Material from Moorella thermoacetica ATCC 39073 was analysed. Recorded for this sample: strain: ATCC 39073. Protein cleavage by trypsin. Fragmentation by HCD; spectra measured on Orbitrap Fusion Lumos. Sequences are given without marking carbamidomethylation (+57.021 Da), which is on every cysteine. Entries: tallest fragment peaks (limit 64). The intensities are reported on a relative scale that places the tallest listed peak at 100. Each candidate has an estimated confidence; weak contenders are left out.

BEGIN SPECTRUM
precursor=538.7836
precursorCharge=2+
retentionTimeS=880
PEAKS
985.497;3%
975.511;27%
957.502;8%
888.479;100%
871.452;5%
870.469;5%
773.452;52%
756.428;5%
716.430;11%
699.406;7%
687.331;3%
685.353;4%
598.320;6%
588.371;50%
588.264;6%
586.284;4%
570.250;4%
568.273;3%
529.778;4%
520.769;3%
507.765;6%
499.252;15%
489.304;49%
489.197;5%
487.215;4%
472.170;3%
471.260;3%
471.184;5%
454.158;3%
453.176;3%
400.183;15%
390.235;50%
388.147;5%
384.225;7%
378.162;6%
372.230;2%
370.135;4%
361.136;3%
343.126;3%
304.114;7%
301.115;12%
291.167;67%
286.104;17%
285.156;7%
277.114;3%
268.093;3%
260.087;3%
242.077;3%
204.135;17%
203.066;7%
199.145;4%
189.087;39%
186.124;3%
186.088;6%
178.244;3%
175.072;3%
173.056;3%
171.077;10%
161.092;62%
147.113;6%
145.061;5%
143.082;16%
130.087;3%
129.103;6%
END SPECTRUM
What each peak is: y1 +K at 147.113, y2 +G at 204.135, y3 +S at 291.167, y4 +V at 390.235, y5 +V at 489.304, y6 +V at 588.371, y7 +Q at 716.430, y8 +G at 773.452, y9 +D at 888.479, y10 +S at 975.511, b2 +TS at 189.087, b3 +D at 304.114, b4 +G at 361.136, b5 +Q at 489.197, b6 +V at 588.264, b7 +V at 687.331, y1-H2O at 129.103, y1-NH3 at 130.087, y2-H2O at 186.124, y7-NH3 at 699.406, y8-NH3 at 756.428, y9-H2O at 870.469, y9-NH3 at 871.452, y10-H2O at 957.502, b2-H2O at 171.077, b3-H2O at 286.104, b4-H2O at 343.126, b5-H2O at 471.184, b5-NH3 at 472.170, b6-H2O at 570.250, a2 at 161.092, precursor-H2O^2+ at 529.778, internal-SG at 145.061, internal-DG at 173.056, internal-SD-CO at 175.072, internal-GQ at 186.088, internal-VV at 199.145, internal-SD at 203.066, internal-SDG-H2O at 242.077, internal-SDG at 260.087, internal-GQV at 285.156, internal-DGQ at 301.115, internal-GQVV at 384.225, internal-SDGQ at 388.147, internal-DGQV at 400.183
Match: TSDGQVVVSGK (near certain)
Modifications: none; Formula: C44H77N13O18; Calculated monoisotopic mass: 1075.5510 Da; Error: +1.6 ppm; Bonds covered: 10 of 10